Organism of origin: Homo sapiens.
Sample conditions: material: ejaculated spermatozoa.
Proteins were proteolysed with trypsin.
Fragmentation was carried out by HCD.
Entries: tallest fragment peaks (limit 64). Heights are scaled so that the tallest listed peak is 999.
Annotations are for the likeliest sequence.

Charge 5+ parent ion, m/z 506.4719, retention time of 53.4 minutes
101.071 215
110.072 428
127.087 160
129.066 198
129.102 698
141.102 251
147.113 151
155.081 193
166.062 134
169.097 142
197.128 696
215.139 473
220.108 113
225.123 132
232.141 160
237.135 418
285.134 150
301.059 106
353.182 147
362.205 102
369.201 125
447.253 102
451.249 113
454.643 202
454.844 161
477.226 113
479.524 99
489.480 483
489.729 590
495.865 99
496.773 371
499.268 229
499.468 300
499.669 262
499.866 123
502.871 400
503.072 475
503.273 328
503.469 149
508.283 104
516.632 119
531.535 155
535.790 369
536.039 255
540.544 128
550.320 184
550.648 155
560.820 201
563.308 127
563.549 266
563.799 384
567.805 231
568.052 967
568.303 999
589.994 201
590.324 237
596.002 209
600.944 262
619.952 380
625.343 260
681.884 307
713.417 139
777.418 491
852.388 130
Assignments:
mz,ion
101.071,imm. Q
110.072,imm. H
215.139,a2
220.108,y4-NH3²⁺
225.123,b2-H2O
232.141,y2
353.182,b3-H2O
369.201,y3
496.773,y9²⁺
502.871,prec-H2O⁵⁺
503.072,prec-NH3⁵⁺
503.273,prec-NH3⁵⁺ 13C
503.469,prec-NH3⁵⁺ 13C2
516.632,y14³⁺
550.320,y15³⁺
560.820,y10²⁺
596.002,y16³⁺
625.343,y11²⁺
681.884,y12²⁺
Sequence: EIQEDKHTGKLEKPRPSVSHGR, 90%
PTMs: none
Calculated mass: 2527.3255 Da
Precursor mass error: -1.0 ppm
Matched intensity: 28%
Source protein: Outer dynein arm-docking complex subunit 2 (ODAD2, Q5T2S8)
Species: Homo sapiens
Measured neutral mass: 2527.323 Da
Stretches of unproven order: E1-K6, G9-K10, P14-S19, G21-R22